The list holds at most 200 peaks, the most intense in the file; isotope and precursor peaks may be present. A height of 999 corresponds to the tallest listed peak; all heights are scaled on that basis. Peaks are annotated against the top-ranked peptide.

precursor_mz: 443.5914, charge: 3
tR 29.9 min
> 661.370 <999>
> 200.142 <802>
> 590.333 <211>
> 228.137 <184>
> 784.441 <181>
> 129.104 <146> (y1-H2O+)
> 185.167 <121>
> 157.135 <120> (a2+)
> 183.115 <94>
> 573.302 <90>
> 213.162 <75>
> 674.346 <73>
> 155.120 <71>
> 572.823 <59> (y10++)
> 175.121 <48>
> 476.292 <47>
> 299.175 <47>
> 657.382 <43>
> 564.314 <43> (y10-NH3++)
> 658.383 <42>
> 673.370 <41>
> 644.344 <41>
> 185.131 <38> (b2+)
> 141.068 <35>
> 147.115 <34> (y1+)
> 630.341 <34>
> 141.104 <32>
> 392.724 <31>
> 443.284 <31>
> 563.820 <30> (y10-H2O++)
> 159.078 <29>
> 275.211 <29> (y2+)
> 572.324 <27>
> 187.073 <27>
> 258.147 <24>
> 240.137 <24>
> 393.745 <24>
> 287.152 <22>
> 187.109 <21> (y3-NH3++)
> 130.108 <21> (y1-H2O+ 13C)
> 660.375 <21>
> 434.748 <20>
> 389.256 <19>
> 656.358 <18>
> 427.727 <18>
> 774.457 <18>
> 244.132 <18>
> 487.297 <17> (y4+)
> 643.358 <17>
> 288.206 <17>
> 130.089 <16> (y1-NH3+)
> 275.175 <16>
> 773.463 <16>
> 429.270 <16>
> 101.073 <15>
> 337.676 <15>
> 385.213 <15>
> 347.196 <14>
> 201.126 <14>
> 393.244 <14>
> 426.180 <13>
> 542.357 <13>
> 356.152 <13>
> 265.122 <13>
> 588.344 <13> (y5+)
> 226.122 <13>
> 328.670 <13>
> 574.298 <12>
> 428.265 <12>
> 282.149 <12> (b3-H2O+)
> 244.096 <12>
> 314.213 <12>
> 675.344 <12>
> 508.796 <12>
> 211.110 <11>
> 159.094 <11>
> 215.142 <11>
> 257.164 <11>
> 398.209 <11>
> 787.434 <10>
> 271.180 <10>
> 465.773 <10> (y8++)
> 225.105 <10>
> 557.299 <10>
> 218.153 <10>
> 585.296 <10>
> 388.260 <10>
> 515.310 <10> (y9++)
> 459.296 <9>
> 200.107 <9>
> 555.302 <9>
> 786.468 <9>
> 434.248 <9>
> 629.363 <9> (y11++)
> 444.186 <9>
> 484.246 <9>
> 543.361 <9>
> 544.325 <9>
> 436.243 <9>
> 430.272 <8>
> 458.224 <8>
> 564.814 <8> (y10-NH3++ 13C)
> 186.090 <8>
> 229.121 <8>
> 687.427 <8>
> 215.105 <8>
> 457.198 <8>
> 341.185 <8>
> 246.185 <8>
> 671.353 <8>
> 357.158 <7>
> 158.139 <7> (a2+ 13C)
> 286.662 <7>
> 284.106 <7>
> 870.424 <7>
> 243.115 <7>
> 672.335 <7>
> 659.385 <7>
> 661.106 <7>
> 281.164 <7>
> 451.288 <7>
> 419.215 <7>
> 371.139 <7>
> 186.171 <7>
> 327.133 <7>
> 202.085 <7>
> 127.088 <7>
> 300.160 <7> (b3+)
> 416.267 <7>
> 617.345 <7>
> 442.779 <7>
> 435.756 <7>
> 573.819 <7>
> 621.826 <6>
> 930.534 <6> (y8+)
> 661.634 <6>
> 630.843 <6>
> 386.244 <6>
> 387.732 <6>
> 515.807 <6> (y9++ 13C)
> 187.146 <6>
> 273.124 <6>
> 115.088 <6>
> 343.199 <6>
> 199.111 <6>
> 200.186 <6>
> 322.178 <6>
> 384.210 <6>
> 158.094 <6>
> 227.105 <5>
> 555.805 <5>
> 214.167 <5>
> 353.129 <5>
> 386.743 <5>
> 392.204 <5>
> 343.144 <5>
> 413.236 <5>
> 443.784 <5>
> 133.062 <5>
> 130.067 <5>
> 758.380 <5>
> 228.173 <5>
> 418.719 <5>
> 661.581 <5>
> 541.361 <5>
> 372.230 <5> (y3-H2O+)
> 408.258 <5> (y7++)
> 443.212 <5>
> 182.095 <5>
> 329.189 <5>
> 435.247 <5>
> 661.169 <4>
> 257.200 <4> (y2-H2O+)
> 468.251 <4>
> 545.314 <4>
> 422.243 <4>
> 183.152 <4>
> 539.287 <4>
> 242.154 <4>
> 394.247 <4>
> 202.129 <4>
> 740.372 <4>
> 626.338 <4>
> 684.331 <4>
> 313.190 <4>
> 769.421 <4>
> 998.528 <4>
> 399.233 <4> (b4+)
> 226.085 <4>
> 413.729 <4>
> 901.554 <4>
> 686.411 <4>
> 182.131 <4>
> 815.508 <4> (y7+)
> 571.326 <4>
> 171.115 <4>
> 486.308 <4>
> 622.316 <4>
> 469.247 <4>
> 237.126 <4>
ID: ALDVDKVTPN[+0.9840]KK
How sure: uncertain, 55%
Next best: something unlisted - uncertain, 45%
Observed mass: 1327.752 Da

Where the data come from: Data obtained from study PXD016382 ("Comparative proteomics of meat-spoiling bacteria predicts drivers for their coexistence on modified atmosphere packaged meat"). The sample: material: bacterial cells; medium: meat simulation medium; time: exponential growth phase. Proteolysis: trypsin. The fragmentation method was HCD, and the measurements were made on Q Exactive HF-X.